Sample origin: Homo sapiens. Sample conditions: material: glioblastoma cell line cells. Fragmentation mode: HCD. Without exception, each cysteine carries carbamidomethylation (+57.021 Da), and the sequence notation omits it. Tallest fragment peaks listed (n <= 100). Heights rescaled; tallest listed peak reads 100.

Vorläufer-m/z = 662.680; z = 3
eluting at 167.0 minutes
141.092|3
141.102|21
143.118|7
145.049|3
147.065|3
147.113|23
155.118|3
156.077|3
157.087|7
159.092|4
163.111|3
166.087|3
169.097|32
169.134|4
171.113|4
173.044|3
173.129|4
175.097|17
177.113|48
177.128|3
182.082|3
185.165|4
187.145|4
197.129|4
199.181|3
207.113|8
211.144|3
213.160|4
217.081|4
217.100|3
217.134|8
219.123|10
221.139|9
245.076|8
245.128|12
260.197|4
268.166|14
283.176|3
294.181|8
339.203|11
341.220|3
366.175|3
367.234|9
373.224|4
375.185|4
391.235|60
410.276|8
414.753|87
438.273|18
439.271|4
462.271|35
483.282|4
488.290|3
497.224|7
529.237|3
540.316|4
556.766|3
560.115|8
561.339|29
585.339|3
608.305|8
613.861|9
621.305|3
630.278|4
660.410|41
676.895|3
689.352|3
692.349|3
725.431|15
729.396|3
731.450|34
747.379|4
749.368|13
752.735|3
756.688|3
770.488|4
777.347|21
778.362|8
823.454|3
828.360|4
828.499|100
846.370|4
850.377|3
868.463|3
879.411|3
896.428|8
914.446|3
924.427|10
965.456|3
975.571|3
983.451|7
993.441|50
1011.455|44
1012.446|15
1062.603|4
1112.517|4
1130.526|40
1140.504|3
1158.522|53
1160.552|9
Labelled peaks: y1 +K = 147.113 | y2 +F = 294.181 | y3 +P = 391.235 | y4 +A = 462.271 | y5 +V = 561.339 | y6 +V = 660.410 | y7 +A = 731.450 | y8 +P = 828.499 | y8++ = 414.753 | y9 +F = 975.571 | y9++ = 488.290 | y10 +S = 1062.603 | y13++ +TFF = 729.396 | b2 +DE = 245.076 | b4 +QR = 529.237 | b5 +T = 630.278 | b6 +F = 777.347 | b7 +F = 924.427 | b8 +S = 1011.455 | b9 +F = 1158.522 | y3-H2O = 373.224 | b8-H2O = 993.441 | b8-H2O++ = 497.224 | b9-H2O = 1140.504 | a2 = 217.081 | a7 = 896.428 | a9 = 1130.526 | int. PA-CO = 141.102 | int. AV-CO = 143.118 | int. PA = 169.097 | int. AV = 171.113 | int. FP-CO = 217.134 | int. FP = 245.128 | int. PAV = 268.166 | int. AVVA = 341.220 | int. PAVV = 367.234 | int. PAVVA = 438.273
Candidates, best first:
#1 DEQRTFFSFPAVVAPFK [99%]
Mods: none
Elemental formula: C95H136N22O25
Monoisotopic mass: 1985.0047 Da
Share of listed intensity explained: 69%
Protein: Glycine--tRNA ligase (GARS1, P41250)
Position in protein: 599-615
Species: Homo sapiens
Observed mass: 1985.018 Da